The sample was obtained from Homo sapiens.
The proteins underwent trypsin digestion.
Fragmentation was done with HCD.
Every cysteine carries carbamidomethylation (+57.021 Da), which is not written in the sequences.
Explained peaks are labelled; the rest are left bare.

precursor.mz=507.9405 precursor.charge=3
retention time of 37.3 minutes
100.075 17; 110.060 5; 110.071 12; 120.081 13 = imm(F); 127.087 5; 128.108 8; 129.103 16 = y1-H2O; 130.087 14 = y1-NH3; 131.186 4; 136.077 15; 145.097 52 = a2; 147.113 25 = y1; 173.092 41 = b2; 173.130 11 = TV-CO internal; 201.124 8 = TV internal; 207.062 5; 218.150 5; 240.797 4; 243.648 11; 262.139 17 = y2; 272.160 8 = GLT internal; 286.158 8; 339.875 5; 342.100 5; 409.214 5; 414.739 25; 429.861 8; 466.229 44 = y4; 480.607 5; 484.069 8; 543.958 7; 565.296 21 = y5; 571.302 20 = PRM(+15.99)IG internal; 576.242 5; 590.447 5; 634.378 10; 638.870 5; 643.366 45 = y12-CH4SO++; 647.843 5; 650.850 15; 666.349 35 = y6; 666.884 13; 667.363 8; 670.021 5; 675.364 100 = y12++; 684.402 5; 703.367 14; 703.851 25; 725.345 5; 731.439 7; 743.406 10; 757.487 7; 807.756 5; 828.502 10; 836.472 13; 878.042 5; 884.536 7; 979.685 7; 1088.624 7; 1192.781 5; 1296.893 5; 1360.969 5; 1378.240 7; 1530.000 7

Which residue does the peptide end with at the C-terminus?
Residue: lysine (K).

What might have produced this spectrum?
ATPRM(+15.99)IGLTVGFDK
Confidence: very high, 99%
Other candidates: n/a

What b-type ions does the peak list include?
b2.